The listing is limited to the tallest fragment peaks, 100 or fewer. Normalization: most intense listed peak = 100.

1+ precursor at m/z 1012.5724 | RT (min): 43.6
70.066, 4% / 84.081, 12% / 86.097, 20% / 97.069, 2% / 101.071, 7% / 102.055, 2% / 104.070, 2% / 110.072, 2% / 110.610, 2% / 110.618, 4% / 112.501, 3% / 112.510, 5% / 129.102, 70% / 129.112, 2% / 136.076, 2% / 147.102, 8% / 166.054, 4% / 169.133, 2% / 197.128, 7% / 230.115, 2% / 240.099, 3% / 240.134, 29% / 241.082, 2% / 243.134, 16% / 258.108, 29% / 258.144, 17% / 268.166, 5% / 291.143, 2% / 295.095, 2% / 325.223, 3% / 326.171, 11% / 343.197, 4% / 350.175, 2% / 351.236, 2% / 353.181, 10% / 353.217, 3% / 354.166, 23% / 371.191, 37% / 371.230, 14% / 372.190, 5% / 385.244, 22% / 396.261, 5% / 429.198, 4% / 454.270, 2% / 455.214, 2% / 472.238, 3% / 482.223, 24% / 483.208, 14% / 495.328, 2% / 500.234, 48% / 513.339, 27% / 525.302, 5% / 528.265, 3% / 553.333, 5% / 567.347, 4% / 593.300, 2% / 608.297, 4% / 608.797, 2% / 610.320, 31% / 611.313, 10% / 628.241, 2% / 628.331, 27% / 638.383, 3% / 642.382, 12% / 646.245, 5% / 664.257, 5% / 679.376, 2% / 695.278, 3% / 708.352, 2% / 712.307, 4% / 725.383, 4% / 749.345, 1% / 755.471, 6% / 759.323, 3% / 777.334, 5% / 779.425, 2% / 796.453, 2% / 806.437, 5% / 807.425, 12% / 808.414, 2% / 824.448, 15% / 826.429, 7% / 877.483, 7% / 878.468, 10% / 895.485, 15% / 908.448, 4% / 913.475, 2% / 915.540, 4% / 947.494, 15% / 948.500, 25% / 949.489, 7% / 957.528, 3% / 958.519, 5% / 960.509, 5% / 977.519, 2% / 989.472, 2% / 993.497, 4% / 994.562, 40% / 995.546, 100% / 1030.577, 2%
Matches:
- QEIEKPVAV (0.99)
Monoisotopic mass: 1011.5601 Da
Explained intensity: 66%
Bonds covered: 7 of 8
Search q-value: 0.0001
From protein: Ribonuclease P protein subunit p30 (RPP30, P78346)
Neutral mass: 1011.565 Da
Peaks accounted for: 70.066 is Imm-P, 84.081 is Imm-K-NH3, 86.097 is Imm-L/I, 101.071 is a1, 102.055 is Imm-E, 169.133 is int(PV-CO), 197.128 is int(PV), 230.115 is a2, 240.134 is int(EK-H2O), 243.134 is int(EI), 258.108 is b2, 258.144 is int(EK), 268.166 is int(PVA), 325.223 is int(KPV), 343.197 is a3, 353.217 is int(IEK-H2O), 371.191 is b3, 371.230 is int(IEK), 385.244 is y4, 396.261 is int(KPVA), 472.238 is a4, 482.223 is b4-H2O, 483.208 is b4-NH3, 500.234 is b4, 513.339 is y5, 610.320 is b5-H2O, 628.331 is b5, 642.382 is y6, 708.352 is b6-NH3, 725.383 is b6, 755.471 is y7, 796.453 is a7, 806.437 is b7-H2O, 807.425 is b7-NH3, 824.448 is b7, 877.483 is b8-H2O, 878.468 is b8-NH3, 895.485 is b8, 994.562 is prec-H2O, 995.546 is prec-NH3

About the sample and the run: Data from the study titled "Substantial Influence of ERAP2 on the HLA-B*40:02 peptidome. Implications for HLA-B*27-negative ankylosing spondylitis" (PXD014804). The sample was taken from Homo sapiens. Sample details: strain: HMy2.C1R transfected with HLA-B*40:02; material: B lymphoblastoid cells; extract: HLA class I-bound peptides (W6/32 immunoaffinity, acid elution). The experiment did not involve protease digestion of the sample. The instrument in this experiment was Q Exactive; ions were fragmented by HCD.